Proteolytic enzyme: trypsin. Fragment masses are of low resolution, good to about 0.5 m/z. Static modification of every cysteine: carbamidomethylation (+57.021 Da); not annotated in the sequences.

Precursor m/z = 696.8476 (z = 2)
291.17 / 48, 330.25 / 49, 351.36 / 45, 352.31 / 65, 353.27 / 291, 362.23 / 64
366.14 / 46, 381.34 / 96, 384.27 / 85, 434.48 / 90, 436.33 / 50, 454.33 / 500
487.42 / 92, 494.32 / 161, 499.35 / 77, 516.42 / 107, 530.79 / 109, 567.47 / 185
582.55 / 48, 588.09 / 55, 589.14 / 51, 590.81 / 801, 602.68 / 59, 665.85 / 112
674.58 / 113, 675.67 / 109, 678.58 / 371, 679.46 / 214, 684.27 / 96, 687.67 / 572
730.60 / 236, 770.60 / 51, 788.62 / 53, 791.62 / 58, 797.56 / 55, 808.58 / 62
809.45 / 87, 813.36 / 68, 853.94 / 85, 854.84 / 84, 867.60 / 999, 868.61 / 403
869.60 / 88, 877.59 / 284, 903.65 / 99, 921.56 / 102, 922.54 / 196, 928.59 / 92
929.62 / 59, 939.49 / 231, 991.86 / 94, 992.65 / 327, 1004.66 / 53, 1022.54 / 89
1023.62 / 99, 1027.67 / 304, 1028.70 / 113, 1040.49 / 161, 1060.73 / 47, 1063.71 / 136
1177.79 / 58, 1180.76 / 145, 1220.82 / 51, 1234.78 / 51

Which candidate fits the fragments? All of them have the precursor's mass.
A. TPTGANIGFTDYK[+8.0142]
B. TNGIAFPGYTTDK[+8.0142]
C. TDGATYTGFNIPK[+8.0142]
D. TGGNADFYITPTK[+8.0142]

Option D.

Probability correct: 0.99
Peak identities:
330.25 → b4
353.27 → y3
384.27 → b5-NH3
436.33 → y4-H2O
454.33 → y4
499.35 → b6-NH3
516.42 → b6
567.47 → y5
687.67 → prec-H2O 2+
730.60 → y6
809.45 → b8-NH3
877.59 → y7
921.56 → b9-H2O
922.54 → b9-NH3
939.49 → b9
992.65 → y8
1022.54 → b10-H2O
1023.62 → b10-NH3
1040.49 → b10
1063.71 → y9
1177.79 → y10
1234.78 → y11